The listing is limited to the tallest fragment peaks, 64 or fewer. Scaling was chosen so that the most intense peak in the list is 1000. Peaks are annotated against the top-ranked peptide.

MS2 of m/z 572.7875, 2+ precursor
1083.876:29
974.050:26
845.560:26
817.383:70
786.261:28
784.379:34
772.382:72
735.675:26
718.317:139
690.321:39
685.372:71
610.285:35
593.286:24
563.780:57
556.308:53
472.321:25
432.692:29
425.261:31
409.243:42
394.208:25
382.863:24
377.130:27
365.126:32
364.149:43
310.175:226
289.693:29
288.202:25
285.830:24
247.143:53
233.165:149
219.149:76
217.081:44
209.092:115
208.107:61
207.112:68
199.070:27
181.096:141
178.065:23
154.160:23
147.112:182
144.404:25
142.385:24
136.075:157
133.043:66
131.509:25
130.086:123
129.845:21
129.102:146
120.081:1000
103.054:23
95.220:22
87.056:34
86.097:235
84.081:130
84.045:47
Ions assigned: {"Imm-F": 120.081, "y2": 310.175, "y1": 147.112, "Imm-Y": 136.075, "y1-H2O": 129.102, "b6-H2O": 718.317, "Imm-K-NH3": 84.081, "y1-NH3": 130.086, "b2-NH3": 209.092, "internal-FV-CO": 219.149, "y6": 772.382, "b7-H2O": 817.383, "b2-H2O": 208.107, "p-H2O++": 563.780, "internal-FV": 247.143, "y4": 556.308, "Imm-E-H2O": 84.045, "internal-SE": 217.081, "internal-FSE": 364.149, "y3": 409.243, "internal-SE-H2O": 199.070}
Leading candidate: QPFSEFVYK - near certain
Modifications: none
Precursor error: +0.3 ppm
Matched intensity: 66%
Protein's organism: Sparus aurata
Neutral mass: 1143.560 Da
Order taken from the database: Q1-F3, S4-E5

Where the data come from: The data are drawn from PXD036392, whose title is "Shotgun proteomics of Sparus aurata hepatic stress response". The sample originates from Sparus aurata. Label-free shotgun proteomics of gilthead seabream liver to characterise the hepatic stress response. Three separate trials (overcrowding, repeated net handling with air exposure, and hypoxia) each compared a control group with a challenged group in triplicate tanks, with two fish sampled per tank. Conditions of this sample: material: liver; trial: hypoxia; time: 48 h. The digesting enzyme was trypsin. The mass spectrometer was Q Exactive.